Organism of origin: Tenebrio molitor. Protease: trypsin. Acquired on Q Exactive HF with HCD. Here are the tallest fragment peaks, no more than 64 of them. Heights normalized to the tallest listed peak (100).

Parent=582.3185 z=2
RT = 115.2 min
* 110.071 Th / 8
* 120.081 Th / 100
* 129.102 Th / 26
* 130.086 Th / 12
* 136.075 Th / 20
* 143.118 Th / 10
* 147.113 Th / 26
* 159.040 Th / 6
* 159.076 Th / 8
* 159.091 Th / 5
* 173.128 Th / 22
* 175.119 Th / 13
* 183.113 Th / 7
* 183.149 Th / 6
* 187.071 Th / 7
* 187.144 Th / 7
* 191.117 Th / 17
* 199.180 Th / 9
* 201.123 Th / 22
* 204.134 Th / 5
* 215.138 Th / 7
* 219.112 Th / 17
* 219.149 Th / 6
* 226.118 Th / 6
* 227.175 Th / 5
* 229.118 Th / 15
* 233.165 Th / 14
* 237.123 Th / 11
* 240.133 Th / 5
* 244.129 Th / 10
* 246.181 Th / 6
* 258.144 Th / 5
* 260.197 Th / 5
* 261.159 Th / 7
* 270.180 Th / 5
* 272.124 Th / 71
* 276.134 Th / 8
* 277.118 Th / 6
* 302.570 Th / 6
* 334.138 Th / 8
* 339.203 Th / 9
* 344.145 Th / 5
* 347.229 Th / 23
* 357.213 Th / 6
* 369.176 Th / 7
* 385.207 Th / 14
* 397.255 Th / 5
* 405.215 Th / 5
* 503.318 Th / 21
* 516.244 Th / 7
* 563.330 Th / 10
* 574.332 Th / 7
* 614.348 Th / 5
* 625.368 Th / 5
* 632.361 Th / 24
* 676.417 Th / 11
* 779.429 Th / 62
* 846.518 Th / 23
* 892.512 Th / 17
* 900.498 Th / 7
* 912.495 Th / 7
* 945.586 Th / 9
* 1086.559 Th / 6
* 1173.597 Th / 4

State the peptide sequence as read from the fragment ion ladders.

The uncharged mass of the precursor at m/z 582.3185 (2+) is 1162.622 Da.

With water plus a proton (19.018) as the starting point, the y ladder from the C-terminus reads:
y1 147.113: +128.095 = K
y2 246.181: +99.068 = V
y3 347.229: +101.048 = T
y(n) 503.318: +156.089 = possibly R, or G + V
y(n) 632.361: +129.043 = E
y(n) 779.429: +147.068 = F
y(n) 892.512: +113.083 = L/I
What is left from the last y ion to MH+: 271.12 = possibly D + R

b series | from N-terminus | start H+ (1.007):
b1 159.040: +158.033 = D with the terminal +43.01
b2 272.124: +113.084 = L/I
b3 385.207: +113.083 = L/I

These steps get as far as [Carbamyl]-DLLFE(156.089 Da)TVK, leaving the gaps open. Any L could be I.

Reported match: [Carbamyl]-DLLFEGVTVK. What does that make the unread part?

The gap of 156.089 is GV, calculated 156.090.
Its calculated mass is 1162.623 Da, and the precursor gives 1162.622.

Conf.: 0.90
Fragment ions: 120.081 [imm F], 272.124 [b2+], 779.429 [y7+], 129.102 [y1-H2O+], 147.113 [y1+], 632.361 [y6+], 347.229 [y3+], 173.128 [int. VT-CO], 201.123 [int. VT], 503.318 [y5+], 892.512 [y8+], 233.165 [int. LF-CO], 385.207 [b3+], 130.086 [y1-NH3+], 244.129 [a2+], 199.180 [int. LL-CO], 334.138 [int. FEG], 159.076 [int. EG-CO], 261.159 [int. LF], 183.113 [int. VT-H2O], 187.071 [int. EG], 277.118 [int. FE], 357.213 [a3+], 159.040 [b1+], 246.181 [y2+], 240.133 [int. GVT-H2O], 258.144 [int. GVT], 614.348 [y6-H2O+], 227.175 [int. LL]